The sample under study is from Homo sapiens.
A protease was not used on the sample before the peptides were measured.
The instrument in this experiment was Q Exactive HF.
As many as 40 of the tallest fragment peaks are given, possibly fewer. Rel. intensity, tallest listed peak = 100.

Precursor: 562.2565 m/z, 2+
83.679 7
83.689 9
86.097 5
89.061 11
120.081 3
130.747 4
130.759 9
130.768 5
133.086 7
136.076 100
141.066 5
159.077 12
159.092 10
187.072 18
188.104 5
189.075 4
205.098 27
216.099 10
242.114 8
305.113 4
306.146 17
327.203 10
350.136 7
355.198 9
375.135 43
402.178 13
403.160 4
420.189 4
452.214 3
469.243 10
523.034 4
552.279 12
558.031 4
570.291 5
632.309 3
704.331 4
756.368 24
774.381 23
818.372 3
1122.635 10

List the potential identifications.
GEYPSGINTW (99%)

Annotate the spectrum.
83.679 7 none
83.689 9 none
86.097 5 immonium L/I
89.061 11 none
120.081 3 none
130.747 4 none
130.759 9 none
130.768 5 none
133.086 7 none
136.076 100 immonium Y
141.066 5 none
159.077 12 a2
159.092 10 immonium W
187.072 18 b2
188.104 5 int NT-CO
189.075 4 none
205.098 27 y1
216.099 10 int NT
242.114 8 int PSG
305.113 4 none
306.146 17 y2
327.203 10 none
350.136 7 b3
355.198 9 int PSGI
375.135 43 none
402.178 13 y3-H2O
403.160 4 y3-NH3
420.189 4 y3
452.214 3 none
469.243 10 int PSGIN
523.034 4 none
552.279 12 none
558.031 4 none
570.291 5 int PSGINT
632.309 3 none
704.331 4 b7
756.368 24 y7-H2O
774.381 23 y7
818.372 3 b8
1122.635 10 none

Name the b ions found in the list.
b2, b3, b7 and b8.

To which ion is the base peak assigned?
Assignment for m/z 136.076: immonium Y, i.e. the immonium ion of tyrosine.

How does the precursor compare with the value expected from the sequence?
Calculated m/z 562.2564 implies an error of +0.2 ppm.

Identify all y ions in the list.
y1, y2, y3 and y7.